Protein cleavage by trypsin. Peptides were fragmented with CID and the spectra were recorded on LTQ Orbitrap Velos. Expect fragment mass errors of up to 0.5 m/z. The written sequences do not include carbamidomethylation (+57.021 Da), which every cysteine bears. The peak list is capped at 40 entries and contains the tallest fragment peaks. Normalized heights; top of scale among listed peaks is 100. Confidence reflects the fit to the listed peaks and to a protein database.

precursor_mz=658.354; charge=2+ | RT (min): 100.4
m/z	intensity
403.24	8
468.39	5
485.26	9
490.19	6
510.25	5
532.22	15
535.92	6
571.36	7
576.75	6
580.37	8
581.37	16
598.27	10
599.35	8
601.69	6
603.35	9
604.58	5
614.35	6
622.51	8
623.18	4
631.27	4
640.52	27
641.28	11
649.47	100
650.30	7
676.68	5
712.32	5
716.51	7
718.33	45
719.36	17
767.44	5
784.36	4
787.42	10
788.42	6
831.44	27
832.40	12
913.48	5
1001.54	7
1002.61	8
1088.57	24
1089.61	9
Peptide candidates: {"LNSGLLWELDR": "99%"}
Modified residues: none; Formula: C59H94N16O18; Monoisotopic mass: 1314.6932 Da; Share of listed intensity explained: 65%; Bond coverage: 6 of 10; Stretches of unproven order: L1-N2, G4-L5, L9-R11
Peak labels:
* 403.24 = y3
* 485.26 = b5
* 532.22 = y4
* 580.37 = b6-H2O
* 581.37 = b6-NH3
* 598.27 = b6
* 649.47 = p-H2O 2+
* 718.33 = y5
* 719.36 = y5 M+1
* 767.44 = b7-NH3
* 784.36 = b7
* 831.44 = y6
* 832.40 = y6 M+1
* 913.48 = b8
* 1001.54 = y8
* 1088.57 = y9
* 1089.61 = y9 M+1